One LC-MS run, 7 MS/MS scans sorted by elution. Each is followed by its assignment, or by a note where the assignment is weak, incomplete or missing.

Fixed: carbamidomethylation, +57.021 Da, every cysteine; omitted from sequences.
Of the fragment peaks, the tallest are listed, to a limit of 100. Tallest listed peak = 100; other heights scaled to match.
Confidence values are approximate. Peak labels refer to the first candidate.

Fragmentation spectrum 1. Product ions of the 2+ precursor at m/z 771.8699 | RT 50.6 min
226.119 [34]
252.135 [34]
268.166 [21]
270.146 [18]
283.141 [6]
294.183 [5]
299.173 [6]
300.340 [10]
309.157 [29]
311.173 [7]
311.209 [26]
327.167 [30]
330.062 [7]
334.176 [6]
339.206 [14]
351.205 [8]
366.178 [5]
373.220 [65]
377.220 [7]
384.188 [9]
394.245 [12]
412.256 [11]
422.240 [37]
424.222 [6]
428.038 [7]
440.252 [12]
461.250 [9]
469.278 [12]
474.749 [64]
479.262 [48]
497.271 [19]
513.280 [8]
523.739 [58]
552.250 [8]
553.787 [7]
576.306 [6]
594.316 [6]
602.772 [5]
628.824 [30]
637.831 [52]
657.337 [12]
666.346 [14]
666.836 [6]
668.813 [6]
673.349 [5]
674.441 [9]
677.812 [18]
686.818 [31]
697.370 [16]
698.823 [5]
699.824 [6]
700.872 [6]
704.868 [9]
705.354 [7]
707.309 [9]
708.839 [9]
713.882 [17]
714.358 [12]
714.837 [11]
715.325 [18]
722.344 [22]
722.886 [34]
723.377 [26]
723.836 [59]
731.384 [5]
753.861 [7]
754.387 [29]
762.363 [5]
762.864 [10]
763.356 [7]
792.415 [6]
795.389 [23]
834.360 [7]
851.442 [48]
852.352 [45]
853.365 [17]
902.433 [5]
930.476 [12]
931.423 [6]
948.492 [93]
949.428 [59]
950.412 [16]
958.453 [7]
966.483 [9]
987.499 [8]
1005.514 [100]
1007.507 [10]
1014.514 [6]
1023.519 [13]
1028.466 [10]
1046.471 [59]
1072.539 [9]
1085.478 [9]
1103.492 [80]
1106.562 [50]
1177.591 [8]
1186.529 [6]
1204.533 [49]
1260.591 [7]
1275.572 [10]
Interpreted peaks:
373.220 → y3 +PTR
852.352 → y8
949.428 → y9 +P
1046.471 → y10 +P
523.739 → y10++
1103.492 → y11 +G
552.250 → y11++
1204.533 → y12 +T
602.772 → y12++
1275.572 → y13 +A
686.818 → y14++ +P
715.325 → y15++ +G
268.166 → b3 +LGP
339.206 → b4 +A
440.252 → b5 +T
497.271 → b6 +G
513.280 → y5-H3PO4
697.370 → y7-H3PO4
754.387 → y8-H3PO4
834.360 → y8-H2O
851.442 → y9-H3PO4
948.492 → y10-H3PO4
1028.466 → y10-H2O
474.749 → y10-H3PO4++
1005.514 → y11-H3PO4
1085.478 → y11-H2O
1106.562 → y12-H3PO4
1186.529 → y12-H2O
553.787 → y12-H3PO4++
1177.591 → y13-H3PO4
637.831 → y14-H3PO4++
677.812 → y14-H2O++
666.346 → y15-H3PO4++
422.240 → b5-H2O
479.262 → b6-H2O
1072.539 → b13-H3PO4
311.209 → a4
412.256 → a5
469.278 → a6
722.886 → prec-H3PO4++
762.864 → prec-H2O++
763.356 → prec-NH3++
226.119 → int(GPA)
252.135 → int(GPP)
270.146 → int(PAT)
309.157 → int(GPPG)
327.167 → int(GPAT)
424.222 → int(PATGP)
Assignment: LGPATGPPGPSAS(ph)PTR (good); or LGPATGPPGPS(ph)ASPTR (speculative)
Same sequence; the site is what is uncertain.

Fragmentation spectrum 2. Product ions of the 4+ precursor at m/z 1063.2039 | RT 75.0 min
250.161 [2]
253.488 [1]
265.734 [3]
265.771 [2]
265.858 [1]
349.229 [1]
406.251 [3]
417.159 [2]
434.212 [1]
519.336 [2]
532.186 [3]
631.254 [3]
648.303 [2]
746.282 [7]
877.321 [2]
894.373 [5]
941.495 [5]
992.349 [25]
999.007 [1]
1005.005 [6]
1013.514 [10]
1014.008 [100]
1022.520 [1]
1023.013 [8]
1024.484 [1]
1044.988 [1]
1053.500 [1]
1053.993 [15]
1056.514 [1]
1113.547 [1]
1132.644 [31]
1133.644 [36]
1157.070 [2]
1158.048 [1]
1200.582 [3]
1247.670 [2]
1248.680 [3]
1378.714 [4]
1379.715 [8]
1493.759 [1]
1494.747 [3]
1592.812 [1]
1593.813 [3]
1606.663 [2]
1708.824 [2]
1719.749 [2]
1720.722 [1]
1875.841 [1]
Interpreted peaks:
941.495 → y17++
999.007 → y18++ +D
1056.514 → y19++ +D
1113.547 → y20++ +N
1157.070 → y21++ +S
1200.582 → y22++ +S
Assignment: EENIKDS(ph)S(ph)GQEDETQSSNDDPSQSVASQDAQEIIRPR (speculative); or EENIKDS(ph)SGQEDET(ph)QSSNDDPSQSVASQDAQEIIRPR (speculative); or EENIKDSS(ph)GQEDET(ph)QSSNDDPSQSVASQDAQEIIRPR (speculative)
Same sequence; the site is what is uncertain.

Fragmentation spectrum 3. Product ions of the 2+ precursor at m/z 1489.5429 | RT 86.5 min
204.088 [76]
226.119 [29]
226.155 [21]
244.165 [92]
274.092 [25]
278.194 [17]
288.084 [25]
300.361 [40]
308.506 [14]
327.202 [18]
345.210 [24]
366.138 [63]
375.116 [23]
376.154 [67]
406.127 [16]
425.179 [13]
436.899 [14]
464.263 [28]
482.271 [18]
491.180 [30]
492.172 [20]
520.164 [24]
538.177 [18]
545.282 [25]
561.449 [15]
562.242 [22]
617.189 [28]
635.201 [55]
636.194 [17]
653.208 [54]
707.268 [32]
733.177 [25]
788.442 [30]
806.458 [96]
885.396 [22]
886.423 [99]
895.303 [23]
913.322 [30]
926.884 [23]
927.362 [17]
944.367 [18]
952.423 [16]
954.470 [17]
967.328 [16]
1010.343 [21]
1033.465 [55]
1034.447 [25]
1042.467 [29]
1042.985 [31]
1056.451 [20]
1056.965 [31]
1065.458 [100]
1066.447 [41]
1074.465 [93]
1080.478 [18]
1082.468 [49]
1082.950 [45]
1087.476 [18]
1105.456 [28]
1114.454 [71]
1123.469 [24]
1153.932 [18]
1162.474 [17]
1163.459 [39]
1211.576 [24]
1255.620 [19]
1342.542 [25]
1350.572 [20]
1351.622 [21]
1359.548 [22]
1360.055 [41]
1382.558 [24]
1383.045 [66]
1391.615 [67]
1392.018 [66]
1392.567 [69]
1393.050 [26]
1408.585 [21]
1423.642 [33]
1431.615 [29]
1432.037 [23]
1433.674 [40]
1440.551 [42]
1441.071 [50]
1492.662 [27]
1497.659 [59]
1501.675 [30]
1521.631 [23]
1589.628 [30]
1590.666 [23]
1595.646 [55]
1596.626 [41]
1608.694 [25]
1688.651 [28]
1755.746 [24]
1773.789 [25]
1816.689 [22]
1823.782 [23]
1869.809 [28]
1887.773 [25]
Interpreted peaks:
244.165 → y2 +PK
425.179 → y3 +T(ph)
562.242 → y4 +H
886.423 → y7 +PQV
1033.465 → y8 +M(ox)
1162.474 → y9 +E
1521.631 → y12 +TEE
1163.459 → y18++
1432.037 → y23++
288.084 → b3 +DGD
375.116 → b4 +S
538.177 → b5 +Y
653.208 → b6 +D
913.322 → b8 +PY
226.155 → y2-H2O
327.202 → y3-H3PO4
464.263 → y4-H3PO4
788.442 → y7-H3PO4
1423.642 → y12-H3PO4
926.884 → y15-H3PO4++
1114.454 → y18-H3PO4++
1383.045 → y23-H3PO4++
520.164 → b5-H2O
635.201 → b6-H2O
895.303 → b8-H2O
1010.343 → b9-H2O
1440.551 → prec-H3PO4++
376.154 → int(YDP)
406.127 → int(EEM(ox))
491.180 → int(DPYD)
Assignment: DGDSYDPYDFS(ph)DTEEEM(ox)PQVHT(ph)PK (good)

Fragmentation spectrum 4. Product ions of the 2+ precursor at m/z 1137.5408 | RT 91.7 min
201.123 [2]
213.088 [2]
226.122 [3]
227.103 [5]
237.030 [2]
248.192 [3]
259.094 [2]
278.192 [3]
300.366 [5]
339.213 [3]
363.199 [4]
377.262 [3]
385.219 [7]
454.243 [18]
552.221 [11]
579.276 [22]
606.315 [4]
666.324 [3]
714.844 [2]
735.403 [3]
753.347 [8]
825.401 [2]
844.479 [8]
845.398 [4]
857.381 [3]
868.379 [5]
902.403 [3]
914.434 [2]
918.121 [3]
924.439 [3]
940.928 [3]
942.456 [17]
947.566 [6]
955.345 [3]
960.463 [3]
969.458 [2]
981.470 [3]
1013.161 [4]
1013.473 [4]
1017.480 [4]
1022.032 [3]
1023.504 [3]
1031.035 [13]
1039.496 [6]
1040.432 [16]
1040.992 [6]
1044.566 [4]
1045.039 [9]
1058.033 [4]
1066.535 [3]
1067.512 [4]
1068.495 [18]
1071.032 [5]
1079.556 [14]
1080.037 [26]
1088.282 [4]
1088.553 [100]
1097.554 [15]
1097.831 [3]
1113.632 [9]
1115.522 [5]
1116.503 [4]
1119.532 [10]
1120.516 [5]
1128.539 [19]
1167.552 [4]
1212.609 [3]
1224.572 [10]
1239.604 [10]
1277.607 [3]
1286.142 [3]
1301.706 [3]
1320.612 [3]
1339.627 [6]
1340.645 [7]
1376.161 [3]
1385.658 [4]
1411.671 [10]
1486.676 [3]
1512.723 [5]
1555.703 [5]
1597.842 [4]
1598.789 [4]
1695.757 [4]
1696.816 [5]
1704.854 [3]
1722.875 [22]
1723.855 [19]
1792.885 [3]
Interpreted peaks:
363.199 → y3 +STR
579.276 → y5 +SE
1239.604 → y11
1340.645 → y12 +T
1411.671 → y13 +A
1512.723 → y14 +T
1722.875 → y16 +PL
1023.504 → y18++ +RS(ph)
1080.037 → y19++ +L
385.219 → b3 +DLR
552.221 → b4 +S(ph)
1704.854 → y16-H2O
1031.035 → y19-H3PO4++
1071.032 → y19-H2O++
454.243 → b4-H3PO4
845.398 → b7-H2O
1017.480 → b9-H2O
1115.522 → b10-NH3
1597.842 → b15-H3PO4
201.123 → a2
1088.553 → prec-H3PO4++
1128.539 → prec-H2O++
Assignment: DLRS(ph)PLTATPTFVTDSESTR (good)

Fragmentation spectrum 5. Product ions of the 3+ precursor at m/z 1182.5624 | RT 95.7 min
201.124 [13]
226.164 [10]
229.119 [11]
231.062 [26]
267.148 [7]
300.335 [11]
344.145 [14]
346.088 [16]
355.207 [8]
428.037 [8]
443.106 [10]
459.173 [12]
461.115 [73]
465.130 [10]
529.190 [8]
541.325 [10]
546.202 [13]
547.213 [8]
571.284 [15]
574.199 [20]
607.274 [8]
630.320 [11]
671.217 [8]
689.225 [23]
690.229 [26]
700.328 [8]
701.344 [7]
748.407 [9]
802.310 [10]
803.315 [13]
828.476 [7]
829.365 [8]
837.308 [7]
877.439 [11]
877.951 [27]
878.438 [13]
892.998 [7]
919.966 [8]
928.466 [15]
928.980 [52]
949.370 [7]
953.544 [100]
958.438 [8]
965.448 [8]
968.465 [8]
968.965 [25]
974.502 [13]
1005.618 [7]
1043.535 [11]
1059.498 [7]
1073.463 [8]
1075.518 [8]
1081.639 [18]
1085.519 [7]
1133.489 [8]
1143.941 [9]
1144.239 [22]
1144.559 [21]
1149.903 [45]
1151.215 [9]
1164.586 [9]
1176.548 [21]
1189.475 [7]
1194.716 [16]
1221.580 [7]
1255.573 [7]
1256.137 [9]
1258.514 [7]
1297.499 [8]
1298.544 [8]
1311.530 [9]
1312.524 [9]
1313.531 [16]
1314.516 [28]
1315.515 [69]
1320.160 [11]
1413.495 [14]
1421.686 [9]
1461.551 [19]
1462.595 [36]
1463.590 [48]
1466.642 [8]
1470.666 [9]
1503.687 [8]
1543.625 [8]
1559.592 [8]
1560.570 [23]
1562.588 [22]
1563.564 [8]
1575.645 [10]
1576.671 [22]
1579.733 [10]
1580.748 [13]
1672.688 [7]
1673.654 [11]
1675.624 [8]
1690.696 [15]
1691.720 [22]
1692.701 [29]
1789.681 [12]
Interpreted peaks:
630.320 → y6
953.544 → y9 +PLI
1081.639 → y10 +K
541.325 → y10++
1194.716 → y11 +L
828.476 → y16++
892.998 → y17++ +E
201.124 → b2 +IS
607.274 → b5 +ENY
1575.645 → b13
1256.137 → y24-H3PO4++
1320.160 → y25-H3PO4++
1314.516 → b11-H2O
1315.515 → b11-NH3
1149.903 → prec-H3PO4+++
1176.548 → prec-H2O+++
Assignment: ISENYSDKS(ph)DIENADESSSSILKPLISPAAER (fair); or ISENYS(ph)DKSDIENADESSSSILKPLISPAAER (speculative)
Same sequence; the site is what is uncertain.

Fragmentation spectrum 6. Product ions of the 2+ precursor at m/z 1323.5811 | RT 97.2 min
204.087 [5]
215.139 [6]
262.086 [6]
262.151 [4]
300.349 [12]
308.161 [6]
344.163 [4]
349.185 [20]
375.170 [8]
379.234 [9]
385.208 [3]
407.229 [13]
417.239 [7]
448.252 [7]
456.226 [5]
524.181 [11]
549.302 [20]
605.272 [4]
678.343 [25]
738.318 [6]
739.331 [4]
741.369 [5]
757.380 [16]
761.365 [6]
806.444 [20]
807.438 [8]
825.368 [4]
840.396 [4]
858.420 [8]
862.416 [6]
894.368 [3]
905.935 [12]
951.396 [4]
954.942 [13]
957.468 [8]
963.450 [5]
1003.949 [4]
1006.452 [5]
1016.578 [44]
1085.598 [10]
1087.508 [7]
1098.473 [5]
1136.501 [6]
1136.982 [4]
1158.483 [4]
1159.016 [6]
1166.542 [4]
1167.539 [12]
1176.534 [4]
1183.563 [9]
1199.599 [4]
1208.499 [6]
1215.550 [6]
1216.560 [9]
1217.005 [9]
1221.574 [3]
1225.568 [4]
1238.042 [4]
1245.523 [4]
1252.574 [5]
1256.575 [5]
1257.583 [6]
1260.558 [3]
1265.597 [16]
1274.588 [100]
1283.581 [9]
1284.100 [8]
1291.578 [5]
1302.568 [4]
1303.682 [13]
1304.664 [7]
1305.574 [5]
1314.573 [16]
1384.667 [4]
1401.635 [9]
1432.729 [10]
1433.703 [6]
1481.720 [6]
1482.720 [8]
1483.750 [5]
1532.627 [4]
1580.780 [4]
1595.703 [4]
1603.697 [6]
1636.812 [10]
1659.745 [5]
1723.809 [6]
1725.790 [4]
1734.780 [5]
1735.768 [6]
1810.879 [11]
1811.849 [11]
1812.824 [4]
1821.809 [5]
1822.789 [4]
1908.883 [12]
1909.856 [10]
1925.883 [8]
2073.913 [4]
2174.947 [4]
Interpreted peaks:
262.151 → y2 +SR
349.185 → y3 +S
448.252 → y4 +V
549.302 → y5 +T
678.343 → y6 +E
806.444 → y7 +K
1016.578 → y9 +PI
1183.563 → y10 +S(ph)
1401.635 → y12 +SM
1734.780 → y15 +GFE
1821.809 → y16 +S
954.942 → y17++ +S
1136.501 → y20++ +TFD
215.139 → b2 +TI
375.170 → b3 +C
738.318 → b6 +TFD
1245.523 → b11
1085.598 → y10-H3PO4
1166.542 → y10-NH3
1303.682 → y12-H3PO4
1432.729 → y13-H3PO4
1659.745 → y14-H2O
1636.812 → y15-H3PO4
1723.809 → y16-H3PO4
862.416 → y16-H3PO4++
1810.879 → y17-H3PO4
905.935 → y17-H3PO4++
1925.883 → y18-H3PO4
963.450 → y18-H3PO4++
1087.508 → y20-H3PO4++
1167.539 → y21-H3PO4++
605.272 → b5-H2O
894.368 → b8-H2O
951.396 → b9-H2O
1098.473 → b10-H2O
1532.627 → b14-H3PO4
1274.588 → prec-H3PO4++
1314.573 → prec-H2O++
262.086 → int(CT)
524.181 → int(CTFD)
Assignment: TICTFDSSGFESMS(ph)PIKETVSSR (firm)

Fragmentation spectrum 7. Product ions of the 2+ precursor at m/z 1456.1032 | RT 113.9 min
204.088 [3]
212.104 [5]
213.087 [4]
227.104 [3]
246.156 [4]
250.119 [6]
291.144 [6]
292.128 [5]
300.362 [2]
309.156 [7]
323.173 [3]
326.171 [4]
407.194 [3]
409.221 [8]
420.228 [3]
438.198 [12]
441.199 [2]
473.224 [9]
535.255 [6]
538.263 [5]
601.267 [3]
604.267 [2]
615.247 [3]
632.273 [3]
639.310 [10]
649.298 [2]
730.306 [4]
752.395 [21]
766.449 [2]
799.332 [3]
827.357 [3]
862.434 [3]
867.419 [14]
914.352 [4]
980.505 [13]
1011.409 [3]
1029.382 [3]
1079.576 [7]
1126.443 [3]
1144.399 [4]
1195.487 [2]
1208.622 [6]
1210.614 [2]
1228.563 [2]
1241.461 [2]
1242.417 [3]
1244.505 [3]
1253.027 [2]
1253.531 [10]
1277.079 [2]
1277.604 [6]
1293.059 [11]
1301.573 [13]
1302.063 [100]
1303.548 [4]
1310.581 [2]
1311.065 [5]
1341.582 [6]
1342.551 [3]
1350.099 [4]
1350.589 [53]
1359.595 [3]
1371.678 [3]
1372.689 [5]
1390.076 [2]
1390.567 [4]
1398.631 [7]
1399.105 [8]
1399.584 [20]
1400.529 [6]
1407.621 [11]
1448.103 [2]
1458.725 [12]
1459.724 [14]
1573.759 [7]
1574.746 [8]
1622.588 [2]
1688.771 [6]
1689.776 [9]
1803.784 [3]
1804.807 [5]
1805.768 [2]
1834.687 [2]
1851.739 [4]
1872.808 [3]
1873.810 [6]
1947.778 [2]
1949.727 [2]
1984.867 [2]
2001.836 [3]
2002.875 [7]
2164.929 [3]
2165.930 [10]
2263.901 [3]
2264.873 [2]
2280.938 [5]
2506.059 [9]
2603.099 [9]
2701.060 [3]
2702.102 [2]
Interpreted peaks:
246.156 → y2 +AR
409.221 → y3 +Y
538.263 → y4 +E
639.310 → y5 +T
752.395 → y6 +L
867.419 → y7 +D
980.505 → y8 +L
1079.576 → y9 +V
1208.622 → y10 +E
1371.678 → y11 +Y
1458.725 → y12 +S
1573.759 → y13 +D
1688.771 → y14 +D
1803.784 → y15 +D
212.104 → b2 +NP
309.156 → b3 +P
649.298 → b6 +PQD
1872.808 → y16-H3PO4
2001.836 → y17-H3PO4
2164.929 → y18-H3PO4
1244.505 → y20-H2O++
1253.027 → y21-H3PO4++
1301.573 → y22-H3PO4++
1350.099 → y23-H3PO4++
1390.076 → y23-H2O++
1390.567 → y23-NH3++
291.144 → b3-H2O
292.128 → b3-NH3
632.273 → b6-NH3
323.173 → int(PPQ)
420.228 → int(PPPQ)
438.198 → int(PPQD)
535.255 → int(PPPQD)
601.267 → int(PPQDY)
730.306 → int(PPQDYE)
1372.689 → y11 13C
1459.724 → y12 13C
1689.776 → y14 13C
1873.810 → y16-H3PO4 13C
Assignment: NPPPQDYES(ph)DDDSYEVLDLTEYAR (firm)

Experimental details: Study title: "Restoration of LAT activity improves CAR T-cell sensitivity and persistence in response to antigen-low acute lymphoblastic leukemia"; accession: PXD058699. The sample was taken from Homo sapiens. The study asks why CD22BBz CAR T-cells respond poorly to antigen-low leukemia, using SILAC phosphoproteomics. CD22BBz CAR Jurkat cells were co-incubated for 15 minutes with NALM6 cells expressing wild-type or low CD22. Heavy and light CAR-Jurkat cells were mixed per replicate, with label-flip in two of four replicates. Sample conditions: strain: Jurkat (CD22BBz CAR clone) co-incubated with NALM6; material: cells; time: 15 min co-incubation; extract: phosphopeptides (TiO2 and Fe-NTA enrichment); fraction: high pH fraction 11. Protease for the digest: trypsin. Instrument: Q Exactive HF-X; fragmentation: HCD.